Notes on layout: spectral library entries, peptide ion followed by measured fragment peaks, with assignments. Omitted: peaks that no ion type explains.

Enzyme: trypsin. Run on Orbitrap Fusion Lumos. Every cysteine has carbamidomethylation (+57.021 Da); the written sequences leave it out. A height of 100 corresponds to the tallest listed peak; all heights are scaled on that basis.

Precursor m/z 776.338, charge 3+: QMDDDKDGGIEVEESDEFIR
(101.070 4) a1
(102.055 18) imm(E)
(175.118 23) y1
(201.123 12) int. EV-CO
(229.117 7) int. EV
(232.111 7) a2
(243.135 3) int. IE
(245.077 5) int. DE
(271.175 4) y2-NH3
(288.203 6) y2
(358.169 4) int. KDGG
(435.272 18) y3
(472.148 5) b4-H2O
(479.175 4) int. SDEF
(546.303 5) y4-H2O
(564.314 35) y4
(587.170 14) b5-H2O
(679.338 19) y5
(766.371 52) y6
(831.283 10) b7-NH3
(877.399 10) y7-H2O
(895.413 75) y7
(945.329 24) b9-NH3
(1006.446 23) y8-H2O
(1024.454 100) y8
(1058.416 14) b10-NH3
(1123.521 48) y9
(1186.458 11) b11-H2O
(1187.457 14) b11-NH3
(1234.564 5) y10-H2O
(1252.565 29) y10
(1479.690 6) y13
Confidence: confident, 99%

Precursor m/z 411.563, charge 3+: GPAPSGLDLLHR
(110.071 6) imm(H)
(127.086 69) a2
(141.102 15) int. PA-CO
(143.117 3) int. GL-CO
(155.081 70) b2
(156.592 3) y2^2+
(157.097 15) int. PS-CO
(157.110 1) y1-H2O
(158.091 1) y1-NH3
(167.081 3) int. PS-H2O
(169.096 7) int. PA
(171.113 1) int. GL
(175.119 27) y1
(185.092 10) int. PS
(198.124 3) a3
(199.180 2) int. LL-CO
(201.123 3) int. LD-CO
(208.108 3) b3-H2O
(213.135 2) y3^2+
(224.103 7) int. PSG-H2O
(226.118 11) b3
(227.175 2) int. LL
(229.118 2) int. LD
(242.113 11) int. PSG
(251.150 2) int. LH
(269.676 2) y4^2+
(286.139 2) int. GLD
(294.167 2) y2-H2O
(295.149 8) y2-NH3
(312.177 28) y2
(336.528 2) y9^3+
(355.198 4) int. PSGL
(373.173 4) int. SGLD
(408.232 2) y3-NH3
(425.261 27) y3
(446.753 2) y8-H2O^2+
(467.226 3) b6
(470.223 12) int. PSGLD
(495.279 2) y9-H2O^2+
(538.345 38) y4
(583.304 2) int. PSGLDL
(636.344 3) y5-NH3
(653.372 46) y5
(766.454 10) y6
(823.475 50) y7
(910.508 100) y8
(1007.561 24) y9
Confidence: confident, 99%

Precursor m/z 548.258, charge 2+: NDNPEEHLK
(110.071 11) imm(H)
(129.102 4) y1-H2O
(130.086 3) y1-NH3
(147.112 7) y1
(202.082 12) a2
(212.066 6) b2-H2O
(213.050 8) b2-NH3
(227.103 3) int. PE
(230.077 33) b2
(251.149 5) int. HL
(260.196 5) y2
(267.108 3) int. EH
(327.091 6) b3-NH3
(344.120 8) b3
(356.144 4) int. PEE
(397.255 12) y3
(424.148 3) b4-NH3
(493.203 11) int. PEEH
(508.290 3) y4-H2O
(526.298 10) y4
(606.287 13) int. PEEHL
(637.333 3) y5-H2O
(655.339 9) y5
(734.378 9) y6-H2O
(752.392 100) y6
(849.406 7) y7-NH3
(866.434 24) y7
(964.440 3) y8-NH3
(981.455 8) y8
Confidence: confident, 99%

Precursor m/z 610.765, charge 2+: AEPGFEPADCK
(102.055 3) imm(E)
(120.081 5) imm(F)
(127.087 3) int. PG-CO
(129.102 5) y1-H2O
(130.086 2) y1-NH3
(133.043 2) imm(C(cam))
(147.113 4) y1
(155.081 22) int. PG
(173.092 20) a2
(177.101 3) int. GF-CO
(201.087 9) b2
(205.097 2) int. GF
(249.123 2) int. FE-CO
(277.117 4) int. FE
(284.123 4) int. EPG
(289.133 2) y2-H2O
(290.117 2) y2-NH3
(295.634 1) y5^2+
(302.149 14) int. PGF
(307.142 36) y2
(334.137 3) int. GFE
(422.169 6) y3
(431.191 27) int. EPGF
(444.154 2) int. PADC
(493.207 3) y4
(528.244 1) int. PGFEP
(572.249 3) y5-H2O
(590.258 75) y5
(599.277 2) int. PGFEPA
(701.290 9) y6-H2O
(719.300 13) y6
(866.369 16) y7
(905.380 1) y8-H2O
(923.391 39) y8
(1002.434 5) y9-H2O
(1020.442 100) y9
Confidence: confident, 99%